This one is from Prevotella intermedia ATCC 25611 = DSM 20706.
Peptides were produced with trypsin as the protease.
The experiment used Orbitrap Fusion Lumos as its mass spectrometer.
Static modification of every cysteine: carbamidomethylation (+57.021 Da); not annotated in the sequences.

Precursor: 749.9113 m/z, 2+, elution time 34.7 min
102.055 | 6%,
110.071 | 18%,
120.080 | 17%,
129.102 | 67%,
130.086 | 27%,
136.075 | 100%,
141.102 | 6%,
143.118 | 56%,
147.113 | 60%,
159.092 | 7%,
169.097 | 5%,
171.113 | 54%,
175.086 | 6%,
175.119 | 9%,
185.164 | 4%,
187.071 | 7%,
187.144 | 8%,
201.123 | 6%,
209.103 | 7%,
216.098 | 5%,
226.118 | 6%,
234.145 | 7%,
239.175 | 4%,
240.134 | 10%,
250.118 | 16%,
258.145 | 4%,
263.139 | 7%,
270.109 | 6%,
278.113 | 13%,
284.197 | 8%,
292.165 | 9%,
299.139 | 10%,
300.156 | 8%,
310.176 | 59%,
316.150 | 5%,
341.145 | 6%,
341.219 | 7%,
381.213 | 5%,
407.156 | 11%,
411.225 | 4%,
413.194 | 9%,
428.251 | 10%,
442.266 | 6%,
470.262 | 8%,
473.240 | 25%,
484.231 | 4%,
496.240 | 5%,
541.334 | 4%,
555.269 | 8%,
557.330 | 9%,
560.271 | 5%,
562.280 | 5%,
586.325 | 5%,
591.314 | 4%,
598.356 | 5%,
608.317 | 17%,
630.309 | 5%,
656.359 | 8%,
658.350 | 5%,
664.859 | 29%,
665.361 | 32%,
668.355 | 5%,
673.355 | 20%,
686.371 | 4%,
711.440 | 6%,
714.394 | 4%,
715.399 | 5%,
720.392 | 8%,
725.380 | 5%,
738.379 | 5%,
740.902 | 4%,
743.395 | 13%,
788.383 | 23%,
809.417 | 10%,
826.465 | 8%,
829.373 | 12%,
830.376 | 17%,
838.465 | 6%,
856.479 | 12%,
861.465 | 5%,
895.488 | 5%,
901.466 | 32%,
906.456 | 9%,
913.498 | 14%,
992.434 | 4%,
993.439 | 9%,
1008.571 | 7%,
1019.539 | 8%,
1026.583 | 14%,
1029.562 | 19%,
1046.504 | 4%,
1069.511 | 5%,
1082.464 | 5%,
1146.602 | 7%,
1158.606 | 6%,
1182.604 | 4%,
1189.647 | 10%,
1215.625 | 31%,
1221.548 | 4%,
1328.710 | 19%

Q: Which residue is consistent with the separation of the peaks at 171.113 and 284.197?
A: gap=113.084; residue=leucine or isoleucine (L/I); residue mass=113.084

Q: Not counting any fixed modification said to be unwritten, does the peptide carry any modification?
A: Modifications to report: none.

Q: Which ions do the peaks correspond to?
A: [(147.113, "y1"), (310.176, "y2"), (473.240, "y3"), (586.325, "y4"), (673.355, "y5"), (788.383, "y6"), (901.466, "y7"), (1029.562, "y8"), (1158.606, "y9"), (1215.625, "y10"), (608.317, "y10^2+"), (1328.710, "y11"), (664.859, "y11^2+"), (714.394, "y12^2+"), (171.113, "b2"), (284.197, "b3"), (341.219, "b4"), (470.262, "b5"), (598.356, "b6"), (711.440, "b7"), (826.465, "b8"), (913.498, "b9"), (1026.583, "b10"), (1189.647, "b11"), (129.102, "y1-H2O"), (130.086, "y1-NH3"), (292.165, "y2-H2O"), (895.488, "b9-H2O"), (1008.571, "b10-H2O"), (143.118, "a2"), (442.266, "a5"), (740.902, "precursor-H2O^2+"), (187.071, "internal-GE"), (201.123, "internal-SI"), (240.134, "internal-EK-H2O"), (258.145, "internal-EK"), (300.156, "internal-LGE"), (316.150, "internal-IDS"), (428.251, "internal-LGEK"), (102.055, "imm. E"), (136.075, "imm. Y"), (665.361, "y11^2+ 13C")]

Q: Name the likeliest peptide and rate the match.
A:
- AVLGEKIDSIYYK [0.99]
Looks chimeric with: NYEVYPGDYSYK [z=2] - b2 278.113, b3 407.156, y4 560.271, y7 829.373, y8 992.434